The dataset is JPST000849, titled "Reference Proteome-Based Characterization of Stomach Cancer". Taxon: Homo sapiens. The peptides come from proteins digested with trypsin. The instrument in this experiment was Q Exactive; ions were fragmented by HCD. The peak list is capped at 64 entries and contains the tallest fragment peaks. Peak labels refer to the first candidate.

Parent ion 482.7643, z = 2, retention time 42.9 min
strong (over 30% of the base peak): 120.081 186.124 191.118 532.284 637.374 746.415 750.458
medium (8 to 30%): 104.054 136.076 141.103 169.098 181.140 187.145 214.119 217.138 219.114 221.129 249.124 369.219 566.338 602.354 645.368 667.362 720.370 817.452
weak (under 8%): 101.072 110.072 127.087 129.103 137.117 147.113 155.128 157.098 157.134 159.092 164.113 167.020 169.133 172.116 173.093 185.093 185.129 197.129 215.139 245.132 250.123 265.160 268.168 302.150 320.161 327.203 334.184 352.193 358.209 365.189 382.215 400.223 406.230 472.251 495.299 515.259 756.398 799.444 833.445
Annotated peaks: y1 +R[Label:13C(6)] (181.140), y3 +ST (369.219), y4 +Y (532.284), y5 +L (645.368), y6 +T (746.415), y7 +A (817.452), b2 +FA (219.114), b3 +T (320.161), y1-NH3 (164.113), y2-NH3 (265.160), y3-NH3 (352.193), y4-NH3 (515.259), y7-H2O (799.444), y7-H2O++ (400.223), b3-H2O (302.150), a2 (191.118), int(AT) (173.093), int(TL-CO) (187.145), int(TL-H2O) (197.129), int(TL) (215.139), imm. F (120.081), imm. Y (136.076)
Possible identities:
1) FATLYSTR[Label:13C(6)] [99%]
Mods: a heavy SILAC label on R8
Formula: C38[13C]6H67N11O13
Intensity explained: 47%
Observed mass: 963.514 Da